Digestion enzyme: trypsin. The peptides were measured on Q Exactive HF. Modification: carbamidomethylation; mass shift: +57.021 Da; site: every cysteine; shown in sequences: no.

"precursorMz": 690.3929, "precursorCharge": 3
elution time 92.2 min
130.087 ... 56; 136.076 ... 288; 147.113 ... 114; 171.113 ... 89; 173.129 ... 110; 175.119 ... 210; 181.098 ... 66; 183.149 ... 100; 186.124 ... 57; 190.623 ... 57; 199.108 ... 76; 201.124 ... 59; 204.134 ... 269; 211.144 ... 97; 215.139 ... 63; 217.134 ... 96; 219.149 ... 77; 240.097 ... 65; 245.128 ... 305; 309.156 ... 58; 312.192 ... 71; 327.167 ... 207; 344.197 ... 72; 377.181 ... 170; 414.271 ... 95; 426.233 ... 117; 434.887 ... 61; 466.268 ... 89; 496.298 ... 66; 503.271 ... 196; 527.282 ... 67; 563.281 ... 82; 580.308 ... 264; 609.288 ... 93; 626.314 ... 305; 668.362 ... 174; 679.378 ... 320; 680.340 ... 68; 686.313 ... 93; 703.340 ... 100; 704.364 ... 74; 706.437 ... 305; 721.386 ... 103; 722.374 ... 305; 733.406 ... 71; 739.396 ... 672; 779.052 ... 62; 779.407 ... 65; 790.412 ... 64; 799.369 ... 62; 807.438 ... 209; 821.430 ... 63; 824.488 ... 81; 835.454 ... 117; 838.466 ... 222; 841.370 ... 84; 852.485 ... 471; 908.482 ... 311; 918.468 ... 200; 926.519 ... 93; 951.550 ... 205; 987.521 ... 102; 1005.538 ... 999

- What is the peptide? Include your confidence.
  LPLTNEAIVIPTQVNYVGK
Certainty: very strong

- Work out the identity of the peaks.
  130.087 -> y_1-NH3 | 136.076 -> imm Y | 147.113 -> y_1 | 171.113 -> internal PT-CO | 181.098 -> internal PT-H2O | 183.149 -> a_2 | 186.124 -> y_2-H2O | 199.108 -> internal PT | 204.134 -> y_2 | 211.144 -> b_2 | 215.139 -> internal LT | 309.156 -> internal PTQ-H2O | 312.192 -> internal PLT | 327.167 -> internal PTQ | 377.181 -> internal VNY | 426.233 -> internal PLTN | 466.268 -> y_4 | 503.271 -> y_9++ | 563.281 -> y_5-NH3 | 580.308 -> y_5 | 626.314 -> internal PLTNEA | 668.362 -> b_6 | 679.378 -> y_6 | 703.340 -> internal PTQVNY | 721.386 -> b_7-H2O | 722.374 -> b_7-NH3 | 739.396 -> b_7 | 790.412 -> y_7-NH3 | 807.438 -> y_7 | 824.488 -> a_8 | 835.454 -> b_8-NH3 | 852.485 -> b_8 | 908.482 -> y_8 | 951.550 -> b_9 | 987.521 -> y_9-H2O | 1005.538 -> y_9